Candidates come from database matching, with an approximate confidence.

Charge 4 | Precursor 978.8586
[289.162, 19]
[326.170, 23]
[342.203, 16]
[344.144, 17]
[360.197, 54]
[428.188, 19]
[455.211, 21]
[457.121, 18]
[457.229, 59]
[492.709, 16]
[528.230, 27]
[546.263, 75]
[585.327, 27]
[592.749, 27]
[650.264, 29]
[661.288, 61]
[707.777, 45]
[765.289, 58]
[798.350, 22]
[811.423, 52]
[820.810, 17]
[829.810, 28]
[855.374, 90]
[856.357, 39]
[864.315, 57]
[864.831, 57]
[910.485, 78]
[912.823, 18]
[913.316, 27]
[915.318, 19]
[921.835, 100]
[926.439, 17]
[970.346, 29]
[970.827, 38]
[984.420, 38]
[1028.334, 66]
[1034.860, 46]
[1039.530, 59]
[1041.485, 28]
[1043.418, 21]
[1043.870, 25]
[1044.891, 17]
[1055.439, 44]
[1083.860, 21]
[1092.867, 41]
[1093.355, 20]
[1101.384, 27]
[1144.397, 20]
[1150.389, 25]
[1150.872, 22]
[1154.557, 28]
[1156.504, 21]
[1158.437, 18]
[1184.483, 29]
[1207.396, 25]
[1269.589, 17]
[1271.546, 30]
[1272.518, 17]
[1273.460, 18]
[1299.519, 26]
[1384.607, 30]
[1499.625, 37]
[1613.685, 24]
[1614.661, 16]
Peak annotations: {"289.162": "y3 +GGR", "360.197": "y4 +A", "546.263": "y6 +GE", "661.288": "y7 +D", "798.350": "y8 +H", "855.374": "y9 +G", "428.188": "y9²⁺", "984.420": "y10 +E", "492.709": "y10²⁺", "1055.439": "y11 +A", "528.230": "y11²⁺", "1184.483": "y12 +E", "592.749": "y12²⁺", "1299.519": "y13 +D", "650.264": "y13²⁺", "707.777": "y14²⁺ +D", "765.289": "y15²⁺ +D", "829.810": "y16²⁺ +E", "913.316": "y17²⁺ +S[Phospho]", "970.827": "y18²⁺ +D", "1028.334": "y19²⁺ +D", "1092.867": "y20²⁺ +E", "1150.389": "y21²⁺ +D", "1207.396": "y22²⁺ +N", "342.203": "b3 +IDL", "457.229": "b4 +D", "585.327": "b5 +K", "811.423": "b7 +PE", "910.485": "b8 +V", "1039.530": "b9 +E", "1154.557": "b10 +D", "1269.589": "b11 +D", "1384.607": "b12 +D", "1499.625": "b13 +D", "1613.685": "b14 +N", "820.810": "y16-H2O²⁺", "864.315": "y17-H3PO4²⁺", "921.835": "y18-H3PO4²⁺", "1043.870": "y20-H3PO4²⁺", "1083.860": "y20-H2O²⁺", "1101.384": "y21-H3PO4²⁺", "856.357": "b15-NH3²⁺", "326.170": "internal PEV", "344.144": "internal DLD", "455.211": "internal PEVE"}
Top hit: IDLDKPEVEDDDDNDEDDS[Phospho]EDDDEAEGHDGEAGGR [95%]
Backbone bonds with an ion: 28 of 34 | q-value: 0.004 | Observed mass: 3911.405 Da | Order not fixed by the main ion series: I1-L3, P6-E7, G30-E31, G33-R35

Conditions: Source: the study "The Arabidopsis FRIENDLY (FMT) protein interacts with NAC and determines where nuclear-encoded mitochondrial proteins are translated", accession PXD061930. Species sampled: Arabidopsis thaliana. Sample details: material: seedlings; time: 8 days growth, 6 h biotin labelling; medium: liquid medium; extract: streptavidin-purified biotinylated proteins, on-bead trypsin digest. Proteins were cut into peptides with trypsin. The instrument used was Q Exactive Plus.